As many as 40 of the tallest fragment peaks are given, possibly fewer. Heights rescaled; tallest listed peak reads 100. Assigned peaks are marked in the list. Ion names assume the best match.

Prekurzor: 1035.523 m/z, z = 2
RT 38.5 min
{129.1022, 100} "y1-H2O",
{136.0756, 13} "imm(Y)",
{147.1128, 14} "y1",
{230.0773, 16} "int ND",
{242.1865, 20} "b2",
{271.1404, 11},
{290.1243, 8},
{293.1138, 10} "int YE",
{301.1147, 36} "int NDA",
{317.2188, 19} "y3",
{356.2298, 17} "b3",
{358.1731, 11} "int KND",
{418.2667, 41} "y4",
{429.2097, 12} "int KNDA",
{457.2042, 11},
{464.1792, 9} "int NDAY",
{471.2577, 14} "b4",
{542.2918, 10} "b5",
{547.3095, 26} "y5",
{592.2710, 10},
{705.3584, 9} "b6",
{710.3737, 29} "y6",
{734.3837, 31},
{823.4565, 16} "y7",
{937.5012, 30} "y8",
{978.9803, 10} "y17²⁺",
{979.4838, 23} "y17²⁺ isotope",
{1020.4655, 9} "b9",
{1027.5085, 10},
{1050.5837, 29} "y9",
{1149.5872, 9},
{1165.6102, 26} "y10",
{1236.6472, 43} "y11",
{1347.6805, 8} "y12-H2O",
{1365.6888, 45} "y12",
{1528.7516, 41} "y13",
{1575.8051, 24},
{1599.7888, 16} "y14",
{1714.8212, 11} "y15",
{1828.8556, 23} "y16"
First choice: IKNDAYEADINLYETGLK, 99%
Modifications: none
Backbone bonds with an ion: 16 of 17
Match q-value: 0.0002
Order not shown by the fragments: G16-L17

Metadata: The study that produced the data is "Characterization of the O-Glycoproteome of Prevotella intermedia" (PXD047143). This one is from Prevotella intermedia ATCC 25611 = DSM 20706. Sample conditions: strain: ATCC 25611. Digested with trypsin. The mass spectrometer was Orbitrap Fusion Lumos.